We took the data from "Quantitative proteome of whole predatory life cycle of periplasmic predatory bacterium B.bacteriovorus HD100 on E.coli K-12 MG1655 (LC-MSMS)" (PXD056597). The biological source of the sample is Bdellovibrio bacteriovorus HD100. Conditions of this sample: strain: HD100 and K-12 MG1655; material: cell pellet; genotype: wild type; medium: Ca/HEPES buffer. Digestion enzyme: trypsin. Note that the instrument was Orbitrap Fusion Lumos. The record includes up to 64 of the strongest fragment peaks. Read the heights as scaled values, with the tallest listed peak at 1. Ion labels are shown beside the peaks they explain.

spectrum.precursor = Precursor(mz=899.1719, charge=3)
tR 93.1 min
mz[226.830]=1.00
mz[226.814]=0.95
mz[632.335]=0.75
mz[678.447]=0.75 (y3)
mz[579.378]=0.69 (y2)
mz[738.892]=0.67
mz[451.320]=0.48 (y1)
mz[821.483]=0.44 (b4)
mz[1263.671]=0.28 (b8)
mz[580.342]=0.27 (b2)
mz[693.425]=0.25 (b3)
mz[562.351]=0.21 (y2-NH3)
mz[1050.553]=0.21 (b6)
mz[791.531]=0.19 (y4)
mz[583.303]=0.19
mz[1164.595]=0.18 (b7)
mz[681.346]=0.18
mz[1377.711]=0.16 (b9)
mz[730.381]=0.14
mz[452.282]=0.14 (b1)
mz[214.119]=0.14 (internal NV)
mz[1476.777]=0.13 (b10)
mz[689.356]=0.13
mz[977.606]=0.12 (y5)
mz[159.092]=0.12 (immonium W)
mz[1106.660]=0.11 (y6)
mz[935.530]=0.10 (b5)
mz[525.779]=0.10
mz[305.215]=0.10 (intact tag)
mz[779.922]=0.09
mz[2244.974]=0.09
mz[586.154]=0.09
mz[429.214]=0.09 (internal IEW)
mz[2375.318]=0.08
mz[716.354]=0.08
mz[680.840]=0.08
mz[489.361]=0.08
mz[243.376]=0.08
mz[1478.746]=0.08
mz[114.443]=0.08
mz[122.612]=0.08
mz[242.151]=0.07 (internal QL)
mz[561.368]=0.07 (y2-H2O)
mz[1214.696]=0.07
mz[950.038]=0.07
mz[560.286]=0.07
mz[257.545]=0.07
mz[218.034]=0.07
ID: [+304.2071]-FQLQNDNVNVIEWLVQK[+304.2071]
Reliability: confident, 99%
Error: -1.9 ppm; Matched intensity: 50%; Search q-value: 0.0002; Organism: Bdellovibrio bacteriovorus; Neutral mass: 2694.494 Da; Order not fixed by the main ion series: none